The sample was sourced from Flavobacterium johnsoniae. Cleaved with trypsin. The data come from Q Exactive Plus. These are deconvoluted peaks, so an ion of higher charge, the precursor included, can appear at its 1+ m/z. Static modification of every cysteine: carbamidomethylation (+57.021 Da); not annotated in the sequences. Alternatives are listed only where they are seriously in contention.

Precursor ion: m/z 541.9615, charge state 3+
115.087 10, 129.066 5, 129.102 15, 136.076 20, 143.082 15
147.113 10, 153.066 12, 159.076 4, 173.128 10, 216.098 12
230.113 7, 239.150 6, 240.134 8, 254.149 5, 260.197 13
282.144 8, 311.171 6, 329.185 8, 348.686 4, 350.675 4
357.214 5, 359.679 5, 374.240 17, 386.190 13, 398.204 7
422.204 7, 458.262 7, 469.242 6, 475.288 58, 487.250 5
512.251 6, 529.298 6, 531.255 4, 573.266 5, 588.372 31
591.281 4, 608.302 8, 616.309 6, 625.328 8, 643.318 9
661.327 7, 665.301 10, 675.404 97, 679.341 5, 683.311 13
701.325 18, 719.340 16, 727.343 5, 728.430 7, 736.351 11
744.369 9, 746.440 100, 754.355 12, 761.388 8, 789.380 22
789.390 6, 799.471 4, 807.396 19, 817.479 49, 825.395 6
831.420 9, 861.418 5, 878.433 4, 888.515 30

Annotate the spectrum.
147.113 → y1 +K
260.197 → y2 +I
374.240 → y3 +N
475.288 → y4 +T
588.372 → y5 +I
675.404 → y6 +S
746.440 → y7 +A
817.479 → y8 +A
888.515 → y9 +A
608.302 → b5
807.396 → b7 +QA
878.433 → b8 +A
129.102 → y1-H2O
357.214 → y3-NH3
458.262 → y4-NH3
728.430 → y7-H2O
799.471 → y8-H2O
239.150 → b2-H2O
240.134 → b2-NH3
591.281 → b5-NH3
719.340 → b6-NH3
359.679 → b6-H2O(2+)
789.390 → b7-H2O
861.418 → b8-NH3
115.087 → AA-CO internal
143.082 → AA internal
159.076 → AS internal
216.098 → TN internal
230.113 → TQ internal
136.076 → Y immonium

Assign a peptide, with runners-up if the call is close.
* QKYSTQAAASITNIK (confidence 99%)